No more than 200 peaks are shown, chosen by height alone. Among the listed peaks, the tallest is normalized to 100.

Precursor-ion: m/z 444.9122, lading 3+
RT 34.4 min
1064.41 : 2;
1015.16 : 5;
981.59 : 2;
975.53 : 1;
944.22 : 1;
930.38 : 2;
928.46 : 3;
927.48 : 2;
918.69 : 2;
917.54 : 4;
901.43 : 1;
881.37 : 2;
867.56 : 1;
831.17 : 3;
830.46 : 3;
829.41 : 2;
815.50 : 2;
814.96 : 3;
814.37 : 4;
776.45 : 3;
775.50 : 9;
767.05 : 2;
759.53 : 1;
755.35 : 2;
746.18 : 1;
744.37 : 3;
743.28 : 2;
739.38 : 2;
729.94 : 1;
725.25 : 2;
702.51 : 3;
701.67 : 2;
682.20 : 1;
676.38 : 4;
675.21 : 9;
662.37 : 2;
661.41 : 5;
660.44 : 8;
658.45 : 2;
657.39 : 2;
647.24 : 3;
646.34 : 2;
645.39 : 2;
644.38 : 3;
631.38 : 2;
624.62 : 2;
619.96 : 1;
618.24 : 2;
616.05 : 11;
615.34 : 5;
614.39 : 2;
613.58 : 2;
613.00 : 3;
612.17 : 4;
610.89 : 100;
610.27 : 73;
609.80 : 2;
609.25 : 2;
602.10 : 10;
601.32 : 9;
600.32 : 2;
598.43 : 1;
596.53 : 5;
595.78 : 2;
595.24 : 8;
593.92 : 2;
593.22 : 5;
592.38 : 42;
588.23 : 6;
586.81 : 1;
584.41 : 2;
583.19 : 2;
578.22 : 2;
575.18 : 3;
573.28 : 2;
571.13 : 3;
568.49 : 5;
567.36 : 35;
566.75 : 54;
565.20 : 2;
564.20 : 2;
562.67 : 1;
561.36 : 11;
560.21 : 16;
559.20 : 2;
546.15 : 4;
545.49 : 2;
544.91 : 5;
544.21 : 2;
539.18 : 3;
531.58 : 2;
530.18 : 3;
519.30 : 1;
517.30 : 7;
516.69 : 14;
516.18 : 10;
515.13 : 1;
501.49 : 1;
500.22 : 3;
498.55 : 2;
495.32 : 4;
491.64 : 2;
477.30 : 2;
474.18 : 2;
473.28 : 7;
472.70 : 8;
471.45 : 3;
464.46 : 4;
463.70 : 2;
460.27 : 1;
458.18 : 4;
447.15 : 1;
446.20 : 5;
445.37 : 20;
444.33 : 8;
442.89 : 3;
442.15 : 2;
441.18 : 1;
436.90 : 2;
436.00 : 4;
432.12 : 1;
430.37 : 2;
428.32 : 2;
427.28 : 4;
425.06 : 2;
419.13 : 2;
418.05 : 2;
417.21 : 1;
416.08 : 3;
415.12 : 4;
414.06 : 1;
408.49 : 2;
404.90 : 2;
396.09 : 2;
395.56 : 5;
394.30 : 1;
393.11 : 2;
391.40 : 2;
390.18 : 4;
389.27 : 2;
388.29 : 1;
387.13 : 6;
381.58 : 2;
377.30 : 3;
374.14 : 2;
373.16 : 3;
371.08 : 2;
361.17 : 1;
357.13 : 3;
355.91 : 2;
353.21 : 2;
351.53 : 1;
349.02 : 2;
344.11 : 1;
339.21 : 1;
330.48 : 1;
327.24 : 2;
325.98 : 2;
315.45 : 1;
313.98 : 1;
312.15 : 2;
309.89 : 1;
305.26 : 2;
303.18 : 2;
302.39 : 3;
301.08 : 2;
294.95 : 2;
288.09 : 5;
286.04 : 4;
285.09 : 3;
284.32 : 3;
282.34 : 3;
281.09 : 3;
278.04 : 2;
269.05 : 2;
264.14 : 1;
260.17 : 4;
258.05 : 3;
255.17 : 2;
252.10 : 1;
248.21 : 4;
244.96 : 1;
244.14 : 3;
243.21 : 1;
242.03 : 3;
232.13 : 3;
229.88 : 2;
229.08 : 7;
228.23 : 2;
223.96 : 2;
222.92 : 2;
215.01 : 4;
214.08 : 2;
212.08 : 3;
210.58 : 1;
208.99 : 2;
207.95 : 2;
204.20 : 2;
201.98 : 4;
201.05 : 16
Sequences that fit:
1. LSTSIRDGLSQR [almost certain, 99%]
Mods: none; Error: -0.7 ppm; Intensity explained: 23%; Bond coverage: 7 of 11; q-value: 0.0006
Marked peaks: 390.18 -> y3 | 560.21 -> y5 | 675.21 -> y6 | 516.69 -> y9^2 | 566.75 -> y10^2 | 610.27 -> y11^2 | 201.05 -> b2 | 830.46 -> b8 | 601.32 -> y11-H2O^2 | 472.70 -> y8^2 or b9^2 | 676.38 -> y6 isotope

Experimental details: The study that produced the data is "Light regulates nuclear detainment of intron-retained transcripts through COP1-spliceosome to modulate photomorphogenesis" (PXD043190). The sample is from Arabidopsis thaliana. The sample: genotype: DCS5 overexpression (YFP tag); treatment: immunoprecipitation bait DCS5 (YFP tag). Peptides were generated by digestion with trypsin. Tandem mass spectra were obtained on Orbitrap Fusion by means of HCD fragmentation. Fragment masses are of low resolution, good to about 0.5 m/z.